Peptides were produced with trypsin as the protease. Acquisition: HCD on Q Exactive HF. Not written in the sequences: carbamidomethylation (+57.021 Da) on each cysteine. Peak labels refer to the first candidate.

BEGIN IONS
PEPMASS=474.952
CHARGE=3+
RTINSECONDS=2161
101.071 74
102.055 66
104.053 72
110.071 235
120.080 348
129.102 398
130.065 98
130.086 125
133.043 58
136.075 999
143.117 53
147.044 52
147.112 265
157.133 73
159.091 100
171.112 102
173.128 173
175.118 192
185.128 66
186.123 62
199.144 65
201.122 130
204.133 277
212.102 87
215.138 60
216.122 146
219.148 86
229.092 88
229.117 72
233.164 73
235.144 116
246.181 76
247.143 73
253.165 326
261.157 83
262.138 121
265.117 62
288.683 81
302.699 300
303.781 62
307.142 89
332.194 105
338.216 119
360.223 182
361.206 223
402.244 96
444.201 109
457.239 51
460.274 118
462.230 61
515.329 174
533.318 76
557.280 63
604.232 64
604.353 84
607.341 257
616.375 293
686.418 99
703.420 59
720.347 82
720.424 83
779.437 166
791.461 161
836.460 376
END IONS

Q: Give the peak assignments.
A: 147.112 = y1 +K; 262.138 = y2 +D; 361.206 = y3 +V; 460.274 = y4 +V; 607.341 = y5 +F; 720.424 = y6 +I; 791.461 = y7 +A; 533.318 = b5; 703.420 = b7 +VA; 129.102 = y1-H2O; 130.086 = y1-NH3; 332.194 = int. AIF; 360.223 = int. IFV; 110.071 = H immonium; 120.080 = F immonium

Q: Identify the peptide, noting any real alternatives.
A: HKAPVVAIFVVDK
Estimated confidence: very high, 99%